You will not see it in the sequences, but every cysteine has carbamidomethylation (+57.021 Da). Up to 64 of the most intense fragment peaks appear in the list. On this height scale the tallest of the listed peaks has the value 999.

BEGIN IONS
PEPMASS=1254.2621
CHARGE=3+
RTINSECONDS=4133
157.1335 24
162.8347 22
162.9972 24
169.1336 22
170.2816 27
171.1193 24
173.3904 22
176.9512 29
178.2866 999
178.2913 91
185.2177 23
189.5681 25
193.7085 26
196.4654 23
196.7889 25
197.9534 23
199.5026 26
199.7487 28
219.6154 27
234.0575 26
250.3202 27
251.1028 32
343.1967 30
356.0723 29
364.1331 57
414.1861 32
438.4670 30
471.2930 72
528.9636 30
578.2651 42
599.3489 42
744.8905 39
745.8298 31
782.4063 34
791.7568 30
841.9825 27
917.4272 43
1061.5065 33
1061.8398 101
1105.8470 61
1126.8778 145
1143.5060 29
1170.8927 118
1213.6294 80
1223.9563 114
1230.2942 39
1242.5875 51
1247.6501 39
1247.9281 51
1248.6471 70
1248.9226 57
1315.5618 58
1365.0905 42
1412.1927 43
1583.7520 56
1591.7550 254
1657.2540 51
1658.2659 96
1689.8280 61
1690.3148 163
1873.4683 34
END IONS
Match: YSMPVPMMNIINGGEHADNNVDIQEFMIQPVGAK picked at isotope +1
Estimated confidence: 40%
Other contenders: YSMPVPMMNIIN[Deamidated]GGEHADNNVDIQEFMIQPVGAK [10%]
Precursor neutral mass: 3759.764 Da (M+1 peak)
Labelled peaks (first sequence): 471.2930: y(5) | 599.3489: y(6) | 1247.6501: y(11) | 1412.1927: y(26)++ | 1591.7550: y(29)++ | 1689.8280: y(31)++ | 1126.8778: y(31)+++ | 251.1028: b(2) | 578.2651: b(5) | 364.1331: b(3)-H2O | 1247.9281: prec-H2O+++ | 1248.6471: y(11) iso1

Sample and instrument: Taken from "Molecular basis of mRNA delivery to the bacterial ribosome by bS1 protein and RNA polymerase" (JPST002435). Taxonomy: Escherichia coli. Sample details: fraction: peptide SEC fraction 6. Proteins were proteolysed with trypsin. Instrument: Orbitrap Fusion Lumos; fragmentation: HCD.